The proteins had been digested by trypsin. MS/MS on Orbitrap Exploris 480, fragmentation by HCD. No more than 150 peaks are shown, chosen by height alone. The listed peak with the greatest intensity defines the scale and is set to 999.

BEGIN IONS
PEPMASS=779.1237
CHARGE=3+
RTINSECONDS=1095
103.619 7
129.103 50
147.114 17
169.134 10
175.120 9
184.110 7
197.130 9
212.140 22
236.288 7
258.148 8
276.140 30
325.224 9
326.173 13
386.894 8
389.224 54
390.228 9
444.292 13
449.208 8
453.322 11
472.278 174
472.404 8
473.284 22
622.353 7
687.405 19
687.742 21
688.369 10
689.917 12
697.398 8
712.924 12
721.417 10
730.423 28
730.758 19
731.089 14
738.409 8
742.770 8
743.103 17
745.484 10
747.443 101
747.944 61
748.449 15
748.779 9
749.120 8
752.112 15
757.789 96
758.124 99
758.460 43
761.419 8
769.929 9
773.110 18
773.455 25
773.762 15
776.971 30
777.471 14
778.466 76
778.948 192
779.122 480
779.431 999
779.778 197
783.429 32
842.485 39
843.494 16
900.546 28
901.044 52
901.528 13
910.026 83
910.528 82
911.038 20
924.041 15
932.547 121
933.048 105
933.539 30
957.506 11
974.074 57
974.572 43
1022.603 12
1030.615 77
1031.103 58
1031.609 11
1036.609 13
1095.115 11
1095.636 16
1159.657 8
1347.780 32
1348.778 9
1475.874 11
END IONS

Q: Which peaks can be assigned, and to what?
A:
147.114: y1 +K
472.278: y4 +PVE
783.429: y7 +PVD
747.443: y13^2+
910.026: y16^2+ +PLD
974.074: y17^2+ +K
276.140: b2 +M(ox)K
389.224: b3 +I
842.485: b7
957.506: b8 +D
712.924: b12^2+
776.971: b13^2+ +K
932.547: b16^2+ +PVD
1030.615: b18^2+ +PV
129.103: y1-18
258.148: y2-18
1475.874: y13-18
212.140: b2-64
325.224: b3-64
453.322: b4-64
924.041: b16-17^2+
757.789: precursor-64^3+
773.455: precursor-17^3+
779.122: precursor^3+
169.134: internal-PV-28
197.130: internal-PV
326.173: internal-PLD
390.228: b3 M+1
473.284: y4 M+1
747.944: y13^2+ M+1
748.449: y13^2+ M+2
758.124: precursor-64^3+ M+1
758.460: precursor-64^3+ M+2
777.471: b13^2+ M+1
843.494: b7 M+1
910.528: y16^2+ M+1
911.038: y16^2+ M+2
933.048: b16^2+ M+1
974.572: y17^2+ M+1

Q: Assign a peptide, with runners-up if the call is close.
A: M(ox)KIKPLDDRVLVKPVDPVEK, 99%